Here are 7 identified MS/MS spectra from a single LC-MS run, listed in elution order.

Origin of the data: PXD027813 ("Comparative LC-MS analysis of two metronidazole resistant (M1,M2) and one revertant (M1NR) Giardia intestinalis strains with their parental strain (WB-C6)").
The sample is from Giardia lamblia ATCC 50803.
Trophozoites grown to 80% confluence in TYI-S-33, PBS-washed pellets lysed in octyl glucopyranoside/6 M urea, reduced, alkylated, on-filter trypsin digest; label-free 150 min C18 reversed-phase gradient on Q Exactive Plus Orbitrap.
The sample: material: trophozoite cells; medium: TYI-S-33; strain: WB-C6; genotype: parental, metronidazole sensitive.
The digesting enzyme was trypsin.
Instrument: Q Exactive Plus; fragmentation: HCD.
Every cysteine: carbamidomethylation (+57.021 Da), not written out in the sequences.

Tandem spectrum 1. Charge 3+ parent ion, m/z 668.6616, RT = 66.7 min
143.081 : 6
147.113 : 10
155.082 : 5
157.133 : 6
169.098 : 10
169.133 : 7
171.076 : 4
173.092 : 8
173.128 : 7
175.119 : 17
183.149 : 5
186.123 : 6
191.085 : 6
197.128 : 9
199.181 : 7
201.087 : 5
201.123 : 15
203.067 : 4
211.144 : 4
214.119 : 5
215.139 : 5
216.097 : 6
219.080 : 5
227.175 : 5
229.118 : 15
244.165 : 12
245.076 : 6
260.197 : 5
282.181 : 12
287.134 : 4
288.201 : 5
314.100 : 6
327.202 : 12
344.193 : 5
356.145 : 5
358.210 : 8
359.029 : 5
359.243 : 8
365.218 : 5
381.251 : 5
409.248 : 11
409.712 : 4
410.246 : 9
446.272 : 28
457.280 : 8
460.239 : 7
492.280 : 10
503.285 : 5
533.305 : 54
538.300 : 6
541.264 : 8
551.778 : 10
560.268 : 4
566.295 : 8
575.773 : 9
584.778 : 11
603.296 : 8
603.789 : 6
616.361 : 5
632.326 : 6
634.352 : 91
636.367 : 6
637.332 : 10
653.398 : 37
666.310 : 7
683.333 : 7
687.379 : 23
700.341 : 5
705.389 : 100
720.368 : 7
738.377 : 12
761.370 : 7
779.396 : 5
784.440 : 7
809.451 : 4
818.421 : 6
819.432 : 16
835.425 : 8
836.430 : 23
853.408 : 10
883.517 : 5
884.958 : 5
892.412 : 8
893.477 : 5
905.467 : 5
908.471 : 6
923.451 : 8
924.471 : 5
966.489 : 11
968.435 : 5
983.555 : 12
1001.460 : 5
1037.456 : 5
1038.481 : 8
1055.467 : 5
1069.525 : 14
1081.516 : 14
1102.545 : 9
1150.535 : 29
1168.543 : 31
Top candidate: IDSLHATVEDSMATSSALR
Estimated probability: 99%
Also possible: none in contention
Modifications: none; Calculated mass: 2002.9630 Da; Order not shown by the fragments: I1-D2, S3-H5, V8-E9
What each peak is: 705.389 y7, 634.352 y6, 533.305 y5, 1168.543 b11, 1150.535 b11-18, 446.272 y4, 687.379 y7-18, 836.430 y8, 175.119 y1, 819.432 b8-18, 229.118 b2, 201.123 a2, 1081.516 b10, 738.377 b7, 584.778 b11^2, 966.489 b9, 637.332 b6, 575.773 b11-18^2, 1038.481 y10, 173.092 int. AT, 541.264 b10^2, 566.295 b5, 359.243 y3, 720.368 b7-18, 245.076 int. ED, 818.421 y8-18, 191.085 int. SM-28, 538.300 a5, 155.082 int. AT-18, 219.080 int. SM, 344.193 y7-18^2, 288.201 y2, 409.712 y8-18^2, 203.067 int. DS

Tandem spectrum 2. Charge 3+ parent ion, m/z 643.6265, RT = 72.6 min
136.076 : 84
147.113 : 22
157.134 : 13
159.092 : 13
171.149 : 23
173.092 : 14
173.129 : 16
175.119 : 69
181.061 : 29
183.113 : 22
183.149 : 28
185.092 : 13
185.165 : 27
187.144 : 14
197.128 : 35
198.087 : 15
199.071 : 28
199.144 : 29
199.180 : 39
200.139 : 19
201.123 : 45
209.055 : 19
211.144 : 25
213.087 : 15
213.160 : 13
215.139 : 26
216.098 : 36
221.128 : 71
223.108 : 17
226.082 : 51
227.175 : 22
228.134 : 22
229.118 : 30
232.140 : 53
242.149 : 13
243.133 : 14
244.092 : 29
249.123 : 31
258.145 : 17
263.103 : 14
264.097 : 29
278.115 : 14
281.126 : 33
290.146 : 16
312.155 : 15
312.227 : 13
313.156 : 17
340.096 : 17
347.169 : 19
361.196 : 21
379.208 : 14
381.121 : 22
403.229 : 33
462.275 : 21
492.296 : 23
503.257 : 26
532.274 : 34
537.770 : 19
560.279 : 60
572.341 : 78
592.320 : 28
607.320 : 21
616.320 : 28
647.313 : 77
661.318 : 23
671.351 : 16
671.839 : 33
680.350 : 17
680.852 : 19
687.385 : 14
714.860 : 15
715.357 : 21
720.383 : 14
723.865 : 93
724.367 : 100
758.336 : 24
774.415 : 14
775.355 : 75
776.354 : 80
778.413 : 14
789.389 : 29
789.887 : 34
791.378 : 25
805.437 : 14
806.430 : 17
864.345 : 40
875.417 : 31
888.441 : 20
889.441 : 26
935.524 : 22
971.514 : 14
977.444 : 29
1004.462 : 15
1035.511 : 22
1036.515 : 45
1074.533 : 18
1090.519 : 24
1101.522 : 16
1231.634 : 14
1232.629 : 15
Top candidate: GTYNFDNIEVESGGVDGR
Estimated probability: 99%
Also possible: none in contention
Modifications: none; Calculated mass: 1927.8548 Da; Order not shown by the fragments: G1-I8, G14-V15
What each peak is: 136.076 imm. Y, 776.354 y8, 647.313 y7, 175.119 y1, 560.279 y6, 232.140 y2, 875.417 y9, 503.257 y5, 758.336 y8-18, 347.169 y3, 1004.462 y10

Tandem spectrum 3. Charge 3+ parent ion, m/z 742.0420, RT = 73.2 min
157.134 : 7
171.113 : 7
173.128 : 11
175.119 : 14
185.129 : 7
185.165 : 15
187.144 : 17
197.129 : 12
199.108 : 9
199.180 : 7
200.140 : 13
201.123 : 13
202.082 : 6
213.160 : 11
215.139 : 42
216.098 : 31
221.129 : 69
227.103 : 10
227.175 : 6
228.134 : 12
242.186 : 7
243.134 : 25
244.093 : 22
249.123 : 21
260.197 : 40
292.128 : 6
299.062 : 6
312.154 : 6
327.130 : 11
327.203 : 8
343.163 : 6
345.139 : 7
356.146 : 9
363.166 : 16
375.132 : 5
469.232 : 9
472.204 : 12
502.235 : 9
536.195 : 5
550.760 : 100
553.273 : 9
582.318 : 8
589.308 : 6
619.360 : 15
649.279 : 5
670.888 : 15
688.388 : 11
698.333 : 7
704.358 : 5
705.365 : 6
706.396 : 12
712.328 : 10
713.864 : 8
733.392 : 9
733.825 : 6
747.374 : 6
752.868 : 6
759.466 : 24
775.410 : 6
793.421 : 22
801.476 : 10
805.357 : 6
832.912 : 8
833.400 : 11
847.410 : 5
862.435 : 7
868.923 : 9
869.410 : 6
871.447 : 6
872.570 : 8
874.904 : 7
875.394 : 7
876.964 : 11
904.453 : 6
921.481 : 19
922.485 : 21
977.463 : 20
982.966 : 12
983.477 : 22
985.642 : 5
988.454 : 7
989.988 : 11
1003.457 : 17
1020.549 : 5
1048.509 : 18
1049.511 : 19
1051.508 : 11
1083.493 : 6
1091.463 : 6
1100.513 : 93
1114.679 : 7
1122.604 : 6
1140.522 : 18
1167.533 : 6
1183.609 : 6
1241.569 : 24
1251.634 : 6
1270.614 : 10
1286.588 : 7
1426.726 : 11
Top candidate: LENDPTKPDFEHIEALDLK
Estimated probability: 99%
Also possible: none in contention
Modifications: none; Calculated mass: 2223.1059 Da; Order not shown by the fragments: L1-E2, N3-D4, P5-K7, P8-E11, A15-D17, L18-K19
What each peak is: 215.139 a2, 260.197 y2, 243.134 b2, 1140.522 b10-17, 472.204 b4, 982.966 b17^2, 1426.726 y12, 688.388 y6, 833.400 b14^2, 876.964 y15^2, 801.476 y7, 712.328 b12^2, 713.864 y12^2, 242.186 y2-18, 1286.588 b11

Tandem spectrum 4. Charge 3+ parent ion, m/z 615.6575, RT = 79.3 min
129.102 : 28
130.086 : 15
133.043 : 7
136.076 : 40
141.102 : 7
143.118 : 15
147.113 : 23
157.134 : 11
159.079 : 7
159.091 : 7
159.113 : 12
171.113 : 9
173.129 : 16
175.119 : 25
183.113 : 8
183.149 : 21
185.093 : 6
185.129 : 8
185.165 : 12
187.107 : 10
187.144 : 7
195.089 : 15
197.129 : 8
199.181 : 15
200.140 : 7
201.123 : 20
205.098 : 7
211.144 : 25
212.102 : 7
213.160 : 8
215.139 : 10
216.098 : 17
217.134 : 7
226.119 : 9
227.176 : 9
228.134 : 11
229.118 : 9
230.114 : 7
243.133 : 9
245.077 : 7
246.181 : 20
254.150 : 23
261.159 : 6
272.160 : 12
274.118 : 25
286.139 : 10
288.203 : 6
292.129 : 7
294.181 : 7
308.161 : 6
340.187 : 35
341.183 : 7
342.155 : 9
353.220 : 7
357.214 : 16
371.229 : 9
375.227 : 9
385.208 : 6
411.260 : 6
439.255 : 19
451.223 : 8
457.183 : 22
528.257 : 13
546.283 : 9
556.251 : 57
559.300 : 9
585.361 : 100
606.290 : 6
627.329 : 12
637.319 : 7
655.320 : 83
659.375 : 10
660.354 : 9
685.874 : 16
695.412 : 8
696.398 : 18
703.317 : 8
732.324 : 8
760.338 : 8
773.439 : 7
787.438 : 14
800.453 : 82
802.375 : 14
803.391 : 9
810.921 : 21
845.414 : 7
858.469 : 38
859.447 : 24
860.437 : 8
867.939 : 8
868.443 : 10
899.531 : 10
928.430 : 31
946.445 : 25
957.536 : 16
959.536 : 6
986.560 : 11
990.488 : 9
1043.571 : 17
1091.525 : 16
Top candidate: GHFDVVFGSVSQPLEVK
Estimated probability: 99%
Also possible: none in contention
Modifications: none; Calculated mass: 1843.9468 Da; Order not shown by the fragments: G1-H2, P13-L14
What each peak is: 585.361 y5, 655.320 b6, 800.453 y7, 556.251 b5, 340.187 int. PLE, 928.430 b9-18, 129.102 y1-18, 946.445 b9, 274.118 int. FGS-18, 147.113 y1, 457.183 b4, 246.181 y2, 439.255 int. PLEV, 696.398 y6-17, 1043.571 y10, 357.214 y6^2, 195.089 b2, 130.086 y1-17, 802.375 b7, 528.257 a5, 627.329 a6, 986.560 y9, 899.531 y8, 375.227 y3, 342.155 b3, 695.412 y6-18, 637.319 b6-18, 292.129 int. FGS

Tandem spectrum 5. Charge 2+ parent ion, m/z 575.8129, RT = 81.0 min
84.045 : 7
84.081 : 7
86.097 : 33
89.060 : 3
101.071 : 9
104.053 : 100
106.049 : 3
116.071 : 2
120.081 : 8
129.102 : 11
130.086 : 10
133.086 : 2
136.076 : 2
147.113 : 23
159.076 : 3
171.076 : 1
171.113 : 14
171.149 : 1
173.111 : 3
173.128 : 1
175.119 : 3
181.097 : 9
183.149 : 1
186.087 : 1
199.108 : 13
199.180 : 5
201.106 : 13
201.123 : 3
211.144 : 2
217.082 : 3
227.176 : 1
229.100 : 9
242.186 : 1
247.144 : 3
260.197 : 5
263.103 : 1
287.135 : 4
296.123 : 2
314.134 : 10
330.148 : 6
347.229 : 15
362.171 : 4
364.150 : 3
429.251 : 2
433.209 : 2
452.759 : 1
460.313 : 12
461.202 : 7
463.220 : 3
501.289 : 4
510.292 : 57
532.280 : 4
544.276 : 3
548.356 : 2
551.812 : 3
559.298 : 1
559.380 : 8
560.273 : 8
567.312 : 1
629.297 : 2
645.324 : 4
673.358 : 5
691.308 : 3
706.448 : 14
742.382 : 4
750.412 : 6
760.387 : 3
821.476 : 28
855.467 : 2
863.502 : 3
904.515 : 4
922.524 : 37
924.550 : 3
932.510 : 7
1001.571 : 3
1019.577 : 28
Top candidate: MPTDFVLSIK
Estimated probability: 99%
Also possible: none in contention
Modifications: none; Calculated mass: 1149.6104 Da; Order not shown by the fragments: none
What each peak is: 104.053 imm. M, 510.292 y9^2, 922.524 y8, 86.097 imm. L/I, 821.476 y7, 1019.577 y9, 147.113 y1, 347.229 y3, 706.448 y6, 171.113 int. PT-28, 201.106 a2, 199.108 int. PT, 460.313 y4, 129.102 y1-18, 314.134 int. PTD, 130.086 y1-17, 229.100 b2, 181.097 int. PT-18, 560.273 int. PTDFV, 120.081 imm. F, 559.380 y5, 84.081 imm. K-17, 461.202 int. PTDF, 330.148 b3, 673.358 int. PTDFVL, 260.197 y2, 904.515 y8-18, 362.171 int. DFV, 501.289 y9-18^2, 463.220 int. TDFV, 364.150 int. TDF, 217.082 int. TD, 201.123 int. LS, 1001.571 y9-18, 247.144 int. FV, 691.308 b6, 296.123 int. PTD-18, 173.128 int. LS-28, 452.759 y8-18^2, 263.103 int. DF, 242.186 y2-18
Likely co-fragmented peptide: TGQLSDILFR (2+), giving 159.076 b2, 175.119 y1, 287.135 b3, 548.356 y4, 750.412 y6, 863.502 y7

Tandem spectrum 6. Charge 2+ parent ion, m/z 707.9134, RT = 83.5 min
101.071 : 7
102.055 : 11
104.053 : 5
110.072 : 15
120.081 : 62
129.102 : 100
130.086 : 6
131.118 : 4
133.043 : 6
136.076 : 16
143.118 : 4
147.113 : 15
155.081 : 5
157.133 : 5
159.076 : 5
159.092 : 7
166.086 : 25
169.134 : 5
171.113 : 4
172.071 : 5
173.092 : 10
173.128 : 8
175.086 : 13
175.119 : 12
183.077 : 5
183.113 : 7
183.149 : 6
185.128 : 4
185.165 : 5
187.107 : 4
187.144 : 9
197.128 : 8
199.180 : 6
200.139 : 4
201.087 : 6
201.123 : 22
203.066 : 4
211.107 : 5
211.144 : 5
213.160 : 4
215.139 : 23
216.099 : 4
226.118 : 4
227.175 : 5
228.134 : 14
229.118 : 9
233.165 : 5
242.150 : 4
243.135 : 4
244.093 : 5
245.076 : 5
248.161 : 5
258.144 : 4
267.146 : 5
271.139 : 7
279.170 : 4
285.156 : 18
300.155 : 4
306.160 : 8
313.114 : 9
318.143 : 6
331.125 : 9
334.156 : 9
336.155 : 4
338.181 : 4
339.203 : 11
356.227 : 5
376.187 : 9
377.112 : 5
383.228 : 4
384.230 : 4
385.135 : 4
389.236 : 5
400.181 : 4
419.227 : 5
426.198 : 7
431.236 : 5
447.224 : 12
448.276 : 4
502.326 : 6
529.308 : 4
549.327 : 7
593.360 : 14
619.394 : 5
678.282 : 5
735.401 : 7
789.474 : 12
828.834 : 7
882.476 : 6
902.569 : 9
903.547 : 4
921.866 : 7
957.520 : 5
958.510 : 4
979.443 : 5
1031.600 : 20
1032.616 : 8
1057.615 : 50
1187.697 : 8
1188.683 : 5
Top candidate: INGVEISTVLLEK
Estimated probability: 90%
Also possible: none in contention
Modifications: none; Calculated mass: 1413.8079 Da; Order not shown by the fragments: I1-N2, S7-V9, L11-E12
What each peak is: 129.102 y1-18, 1031.600 y9, 285.156 b3, 147.113 y1, 228.134 b2, 789.474 y7, 102.055 imm. E, 902.569 y8, 1187.697 y11, 502.326 y4, 130.086 y1-17, 211.107 b2-17, 389.236 y3, 267.146 b3-18, 384.230 b4, 200.139 a2, 258.144 y2-18
Likely co-fragmented peptide: EASDEFWTSLTK (2+), giving 201.087 b2, 248.161 y2, 448.276 y4, 549.327 y5, 735.401 y6, 882.476 y7

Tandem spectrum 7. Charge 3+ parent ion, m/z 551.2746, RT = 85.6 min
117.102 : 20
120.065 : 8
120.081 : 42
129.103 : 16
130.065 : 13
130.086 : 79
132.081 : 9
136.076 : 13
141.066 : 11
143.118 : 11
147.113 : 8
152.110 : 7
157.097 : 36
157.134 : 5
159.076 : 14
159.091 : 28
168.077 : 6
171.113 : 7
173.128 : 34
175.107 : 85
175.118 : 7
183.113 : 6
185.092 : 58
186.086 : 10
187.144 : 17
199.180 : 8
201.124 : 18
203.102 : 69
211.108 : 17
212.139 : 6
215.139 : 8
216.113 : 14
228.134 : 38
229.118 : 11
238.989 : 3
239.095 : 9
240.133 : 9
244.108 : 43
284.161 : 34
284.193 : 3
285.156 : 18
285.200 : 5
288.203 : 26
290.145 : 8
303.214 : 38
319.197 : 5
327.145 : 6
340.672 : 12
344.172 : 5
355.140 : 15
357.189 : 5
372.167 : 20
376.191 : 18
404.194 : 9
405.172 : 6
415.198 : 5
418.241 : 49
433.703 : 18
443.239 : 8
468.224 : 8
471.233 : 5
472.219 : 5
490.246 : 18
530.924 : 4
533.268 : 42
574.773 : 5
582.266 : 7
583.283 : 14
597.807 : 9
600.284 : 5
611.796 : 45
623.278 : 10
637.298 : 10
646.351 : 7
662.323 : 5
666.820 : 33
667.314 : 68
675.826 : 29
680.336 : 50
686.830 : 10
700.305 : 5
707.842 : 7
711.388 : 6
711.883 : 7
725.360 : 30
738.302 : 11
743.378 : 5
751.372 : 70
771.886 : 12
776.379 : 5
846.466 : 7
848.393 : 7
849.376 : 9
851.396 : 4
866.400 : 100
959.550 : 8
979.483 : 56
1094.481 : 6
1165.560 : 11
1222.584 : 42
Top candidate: TTVQGWLDAFDDRK
Estimated probability: 99%
Also possible: none in contention
Modifications: none; Calculated mass: 1650.8002 Da; Order not shown by the fragments: none
What each peak is: 866.400 y7, 175.107 a2, 130.086 y1-17, 751.372 y6, 203.102 b2, 667.314 y11-17^2, 185.092 b2-18, 979.483 y8, 680.336 y5, 418.241 y3, 611.796 y10^2, 244.108 int. GW, 533.268 y4, 1222.584 y10, 120.081 imm. F, 228.134 int. VQ, 303.214 y2, 173.128 int. TV-28, 284.161 b3-18, 666.820 y11-18^2, 725.360 y12^2, 675.826 y11^2, 159.091 imm. W, 372.167 int. QGW, 376.191 y6^2, 490.246 y8^2, 201.124 int. TV, 285.156 int. VQG, 433.703 y7^2, 129.103 y1-18, 583.283 y9^2, 216.113 int. GW-28, 340.672 y5^2, 1165.560 y9, 229.118 int. LD, 186.086 int. QG, 849.376 y7-17, 147.113 y1, 152.110 y2^2, 848.393 y7-18, 183.113 int. TV-18, 415.198 int. WLD, 471.233 int. VQGW, 574.773 y9-17^2, 472.219 int. GWLD, 357.189 int. GWL, 662.323 y5-18